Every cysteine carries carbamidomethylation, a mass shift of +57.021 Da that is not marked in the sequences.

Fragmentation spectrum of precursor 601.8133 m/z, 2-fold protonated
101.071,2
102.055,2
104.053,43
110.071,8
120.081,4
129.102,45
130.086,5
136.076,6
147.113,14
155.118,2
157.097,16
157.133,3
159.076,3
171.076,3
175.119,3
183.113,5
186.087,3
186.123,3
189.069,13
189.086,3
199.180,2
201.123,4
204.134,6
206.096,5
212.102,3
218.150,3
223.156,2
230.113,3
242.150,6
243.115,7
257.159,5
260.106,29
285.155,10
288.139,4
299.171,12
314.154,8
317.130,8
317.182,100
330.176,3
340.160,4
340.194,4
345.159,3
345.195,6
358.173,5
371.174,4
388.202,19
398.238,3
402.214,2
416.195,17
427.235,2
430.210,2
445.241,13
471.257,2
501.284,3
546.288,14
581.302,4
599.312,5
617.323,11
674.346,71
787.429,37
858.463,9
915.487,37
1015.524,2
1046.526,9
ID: GVMGAIGATGAP[Oxidation]GK (90%)
Modifications: oxidation on P12
Calculated mass: 1201.6125 Da
Precursor error: -0.4 ppm
Cleavages seen: 11 of 13
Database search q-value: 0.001
From protein: Chihuahua (col1a1a, Q6U1J5)
Protein's organism: Danio rerio
Order taken from the database: G1-V2, G10-A11
Ion assignments:
mz,ion
147.11,y1+
204.13,y2+
317.18,y3+
445.24,y5+
546.29,y6+
617.32,y7+
674.35,y8+
787.43,y9+
858.46,y10+
915.49,y11+
1046.53,y12+
157.10,b2+
288.14,b3+
345.16,b4+
416.20,b5+
130.09,y1-NH3+
186.12,y2-H2O+
299.17,y3-H2O+
599.31,y7-H2O+
129.10,a2+
388.20,a5+
159.08,internal-TG
171.08,internal-P[Oxidation]G
189.07,internal-MG
212.10,internal-GAT-H2O
230.11,internal-GAT
242.15,internal-GAI
260.11,internal-MGA
104.05,Imm-M

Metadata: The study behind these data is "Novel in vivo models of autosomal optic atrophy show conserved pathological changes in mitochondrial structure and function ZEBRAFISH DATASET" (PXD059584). The sample comes from Danio rerio. Sample details: material: larval heads. Protease for the digest: trypsin. These spectra were measured on Q Exactive. These are deconvoluted peaks, so an ion of higher charge, the precursor included, can appear at its 1+ m/z.